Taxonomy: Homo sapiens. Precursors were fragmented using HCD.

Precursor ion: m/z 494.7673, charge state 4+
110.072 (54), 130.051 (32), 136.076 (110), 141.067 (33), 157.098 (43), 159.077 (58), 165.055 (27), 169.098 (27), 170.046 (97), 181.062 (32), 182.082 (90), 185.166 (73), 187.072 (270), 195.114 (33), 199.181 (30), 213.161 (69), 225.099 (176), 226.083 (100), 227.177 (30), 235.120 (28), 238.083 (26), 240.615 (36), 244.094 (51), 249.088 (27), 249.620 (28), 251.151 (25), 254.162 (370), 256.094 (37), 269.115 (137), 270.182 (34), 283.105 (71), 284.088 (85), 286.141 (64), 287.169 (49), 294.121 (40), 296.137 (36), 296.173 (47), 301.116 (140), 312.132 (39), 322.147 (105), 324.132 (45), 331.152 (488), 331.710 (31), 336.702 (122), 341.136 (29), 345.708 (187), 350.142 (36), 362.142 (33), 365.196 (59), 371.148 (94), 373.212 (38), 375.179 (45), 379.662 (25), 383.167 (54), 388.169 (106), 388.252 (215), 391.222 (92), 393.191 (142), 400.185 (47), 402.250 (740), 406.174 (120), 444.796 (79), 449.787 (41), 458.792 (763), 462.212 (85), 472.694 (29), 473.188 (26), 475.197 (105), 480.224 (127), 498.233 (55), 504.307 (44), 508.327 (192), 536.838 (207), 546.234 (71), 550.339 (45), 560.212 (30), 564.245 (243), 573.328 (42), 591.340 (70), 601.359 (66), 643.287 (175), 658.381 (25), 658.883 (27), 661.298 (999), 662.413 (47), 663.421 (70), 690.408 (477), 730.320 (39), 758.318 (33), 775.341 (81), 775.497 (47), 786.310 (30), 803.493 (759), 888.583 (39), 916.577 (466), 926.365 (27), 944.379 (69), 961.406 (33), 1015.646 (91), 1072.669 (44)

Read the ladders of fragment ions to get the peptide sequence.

Charge 4+ and m/z 494.7673 put the neutral mass of the precursor at 1975.040 Da.

Reading the y ions from the C-terminus, with water plus a proton (19.018) as the start:
y1 182.082: +163.064 = Y
y2 269.115: +87.033 = S
y3 406.174: +137.059 = H
y5 564.245: +158.071 = a gap consistent with A + S, or G + T
y6 661.298: +97.053 = P
y7 775.341: +114.043 = N
y? 961.406: +186.065 = a gap consistent with W, or A + D, or E + G
MH+ - last y ion: 1014.64 = an open gap

Here is the b series, read from the N-terminus and starting from a proton (1.007):
b2 254.162: +253.155 = a gap consistent with P + R
b3 391.222: +137.060 = H
b4 504.307: +113.085 = L/I
b5 591.340: +87.033 = S
b6 690.408: +99.068 = V
b7 803.493: +113.085 = L/I
b8 916.577: +113.084 = L/I
b9 1015.646: +99.069 = V
b10 1072.669: +57.023 = G

The complement of y 775.341 lies 129.04 from b 1072.669: E

Reading, N- to C-terminus: {253.155}HLSVLLVGENP{158.071}HSY (unresolved stretches are given as masses). I and L are not distinguished.

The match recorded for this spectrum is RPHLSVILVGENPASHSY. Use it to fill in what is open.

253.155 = RP (calculated 253.154)
158.071 = AS (calculated 158.069)
Its calculated mass is 1975.028 Da, and the precursor gives 1975.040.

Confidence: firm
Peak identities: 110.072: immonium H, 136.076: immonium Y, 141.067: AS-H2O internal, 157.098: VG internal, 159.077: AS internal, 169.098: PA internal, 182.082: y1, 185.166: VI-CO internal, 187.072: GE internal, 199.181: IL-CO internal, 213.161: VI internal, 225.099: SH internal, 226.083: EN-H2O internal, 227.177: IL internal, 235.120: PH internal, 244.094: EN internal, 251.151: HL internal, 254.162: b2, 269.115: y2, 270.182: LVG internal, 283.105: GEN-H2O internal, 286.141: VGE internal, 287.169: b5-H2O^2, 294.121: SHS-H2O internal, 296.137: ASH internal, 296.173: b5^2, 301.116: GEN internal, 312.132: SHS internal, 322.147: y6-H2O^2, 331.152: y6^2, 336.702: b6-H2O^2, 345.708: b6^2, 373.212: b3-H2O, 379.662: y7-NH3^2, 383.167: ASHS internal, 391.222: b3, 393.191: PASH internal, 400.185: VGEN internal, 402.250: b7^2, 406.174: y3, 449.787: b8-H2O^2, 458.792: b8^2, 472.694: y9-NH3^2, 475.197: y4-H2O, 480.224: PASHS internal, 504.307: b4, 508.327: b9^2, 536.838: b10^2, 546.234: y5-H2O, 564.245: y5, 573.328: b5-H2O, 591.340: b5, 601.359: b11^2, 643.287: y6-H2O, 658.381: b12^2, 658.883: b12^2 isotope, 661.298: y6, 662.413: a6, 690.408: b6, 758.318: y7-NH3, 775.341: y7, 775.497: a7, 803.493: b7, 888.583: a8, 916.577: b8, 944.379: y9-NH3, 961.406: y9, 1015.646: b9, 1072.669: b10